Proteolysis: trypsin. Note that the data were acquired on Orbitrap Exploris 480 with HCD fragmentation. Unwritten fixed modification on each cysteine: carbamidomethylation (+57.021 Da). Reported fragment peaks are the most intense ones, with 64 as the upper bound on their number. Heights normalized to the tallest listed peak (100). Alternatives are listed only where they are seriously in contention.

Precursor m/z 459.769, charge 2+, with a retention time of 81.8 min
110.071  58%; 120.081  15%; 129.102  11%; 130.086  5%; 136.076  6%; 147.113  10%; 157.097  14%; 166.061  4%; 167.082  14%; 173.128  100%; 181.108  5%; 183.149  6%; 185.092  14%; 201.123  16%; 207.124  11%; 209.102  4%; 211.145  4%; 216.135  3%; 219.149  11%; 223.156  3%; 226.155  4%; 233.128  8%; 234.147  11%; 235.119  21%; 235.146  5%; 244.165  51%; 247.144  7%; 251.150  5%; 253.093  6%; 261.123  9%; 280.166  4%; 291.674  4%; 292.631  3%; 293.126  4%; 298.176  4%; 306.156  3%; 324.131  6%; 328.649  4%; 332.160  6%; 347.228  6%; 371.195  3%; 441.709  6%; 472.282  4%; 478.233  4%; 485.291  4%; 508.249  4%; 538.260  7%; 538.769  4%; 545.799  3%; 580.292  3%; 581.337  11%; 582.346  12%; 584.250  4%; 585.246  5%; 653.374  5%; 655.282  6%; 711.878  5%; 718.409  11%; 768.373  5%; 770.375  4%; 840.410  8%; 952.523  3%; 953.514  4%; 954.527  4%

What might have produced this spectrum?
SLFVIDPK, probability 95%

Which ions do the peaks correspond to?
120.081 [F immonium]; 129.102 [y1-H2O]; 130.086 [y1-NH3]; 147.113 [y1]; 173.128 [a2]; 201.123 [b2]; 226.155 [y2-H2O]; 244.165 [y2]; 718.409 [y6]

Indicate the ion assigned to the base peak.
The signal at m/z 173.128 corresponds to a2, namely the first 2 residues (SL), charge 1+, minus CO.

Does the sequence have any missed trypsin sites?
No missed sites.

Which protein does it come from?
Antioxidant protein LsfA (Rmet_2654, Q1LJZ7), residues 123 to 130.